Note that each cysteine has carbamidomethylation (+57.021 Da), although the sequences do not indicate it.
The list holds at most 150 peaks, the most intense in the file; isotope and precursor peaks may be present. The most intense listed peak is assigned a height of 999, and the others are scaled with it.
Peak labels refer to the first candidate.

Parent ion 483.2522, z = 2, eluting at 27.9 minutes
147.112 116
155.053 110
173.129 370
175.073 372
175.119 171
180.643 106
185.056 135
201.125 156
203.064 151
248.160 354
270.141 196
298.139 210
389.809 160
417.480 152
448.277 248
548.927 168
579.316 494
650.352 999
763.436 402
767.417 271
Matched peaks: [(147.11, "y1 +K"), (248.16, "y2 +T"), (448.28, "y4 +TV"), (579.32, "y5 +M"), (650.35, "y6 +A"), (763.44, "y7 +L"), (203.06, "b2 +DS"), (185.06, "b2-H2O"), (298.14, "b3-H2O"), (175.07, "a2"), (173.13, "int(SL-CO)"), (201.13, "int(SL)")]
Sequence: DSLAMTVTK (0.99)
Chemical formula: C40H72N10O15S
Calculated mass: 964.4899 Da
Error: -0.1 ppm
Explained intensity: 75%
Bonds covered: 6 of 8
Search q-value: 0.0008
Protein match: (thale cress) hypothetical protein (At1g16520, A0A178W1A5)
Protein's organism: Arabidopsis thaliana
Precursor neutral mass: 964.490 Da

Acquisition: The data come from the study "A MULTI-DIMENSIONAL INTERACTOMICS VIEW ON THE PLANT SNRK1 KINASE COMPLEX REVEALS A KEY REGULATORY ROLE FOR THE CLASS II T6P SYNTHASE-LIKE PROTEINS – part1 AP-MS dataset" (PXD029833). Taxon: Arabidopsis thaliana. Proteolysis was carried out with trypsin.